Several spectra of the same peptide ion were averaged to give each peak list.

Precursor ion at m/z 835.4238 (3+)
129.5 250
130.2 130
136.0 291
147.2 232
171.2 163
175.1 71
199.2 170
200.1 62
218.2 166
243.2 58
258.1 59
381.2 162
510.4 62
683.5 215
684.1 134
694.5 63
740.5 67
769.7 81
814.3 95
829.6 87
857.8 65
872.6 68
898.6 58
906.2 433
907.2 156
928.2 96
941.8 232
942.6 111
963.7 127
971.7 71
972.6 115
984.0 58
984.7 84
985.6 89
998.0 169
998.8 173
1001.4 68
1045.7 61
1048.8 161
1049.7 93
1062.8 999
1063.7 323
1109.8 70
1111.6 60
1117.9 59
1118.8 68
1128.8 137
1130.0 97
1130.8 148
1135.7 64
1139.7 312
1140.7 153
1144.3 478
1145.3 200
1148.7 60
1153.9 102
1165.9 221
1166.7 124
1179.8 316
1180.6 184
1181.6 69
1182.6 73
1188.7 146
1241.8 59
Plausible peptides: {"VVAPWREWDITGREDAIEYAK": 0.99}
Modifications: none | Formula: C114H170N30O34 | Stretches of unproven order: A3-R6, E7-D9, I10-D15
Annotated peaks: b_18^2+ = 1062.8, b_19^2+ = 1144.3, b_15^2+ = 906.2, b_20^2+ = 1179.8, b_9 = 1139.7, y_1 = 147.2, b_16^2+ = 941.8, y_12^2+ = 683.5, b_2 = 199.2, b_17^2+ = 998.0, y_2 = 218.2, a_2 = 171.2, y_3 = 381.2, b_9 isotope = 1140.7, y_1-NH3 = 130.2, y_19^2+ = 1153.9, parent-H2O^3+ = 829.6, y_19^3+ = 769.7, y_6 = 694.5, y_4 = 510.4, a_9 = 1111.6, y_15^2+ = 898.6

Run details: Material from Zea mays was analysed. Fragmentation | HCD. Fragment masses are of low resolution, good to about 0.5 m/z.